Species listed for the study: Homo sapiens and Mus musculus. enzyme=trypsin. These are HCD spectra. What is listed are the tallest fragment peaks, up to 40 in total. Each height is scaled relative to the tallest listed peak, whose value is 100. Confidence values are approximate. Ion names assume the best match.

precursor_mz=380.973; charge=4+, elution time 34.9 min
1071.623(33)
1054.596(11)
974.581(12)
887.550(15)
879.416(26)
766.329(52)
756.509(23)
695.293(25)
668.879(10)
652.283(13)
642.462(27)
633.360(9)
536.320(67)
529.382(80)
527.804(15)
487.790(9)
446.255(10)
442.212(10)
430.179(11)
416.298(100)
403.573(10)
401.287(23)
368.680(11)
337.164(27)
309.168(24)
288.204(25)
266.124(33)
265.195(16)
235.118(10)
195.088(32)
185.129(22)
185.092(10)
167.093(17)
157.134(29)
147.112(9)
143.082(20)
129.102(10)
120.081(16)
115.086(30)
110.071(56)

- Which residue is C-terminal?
  Residue: lysine (K).

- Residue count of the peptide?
  Length: 14 residues.

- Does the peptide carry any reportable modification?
  Nope.

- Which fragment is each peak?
  y(1) +K at 147.112, y(3) +LR at 416.298, y(4) +L at 529.382, y(4)^2 at 265.195, y(5) +L at 642.462, y(6) +N at 756.509, y(7) +M at 887.550, y(8) +S at 974.581, y(8)^2 at 487.790, y(9)^2 +P at 536.320, y(10)^3 +H at 403.573, y(11)^2 +G at 633.360, y(12)^2 +A at 668.879, y(12)^3 at 446.255, b(2) +IA at 185.129, b(9) at 879.416, y(1)-H2O at 129.102, y(9)-NH3^2 at 527.804, a(2) at 157.134, AA-CO internal at 115.086, AA internal at 143.082, GH-CO internal at 167.093, PS internal at 185.092, GH internal at 195.088, HP internal at 235.118, AGH internal at 266.124, AAGH internal at 337.164, PSMN internal at 430.179, immonium H at 110.071

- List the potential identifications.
  * IAAGHPSMNLLLRK (prob. 99%)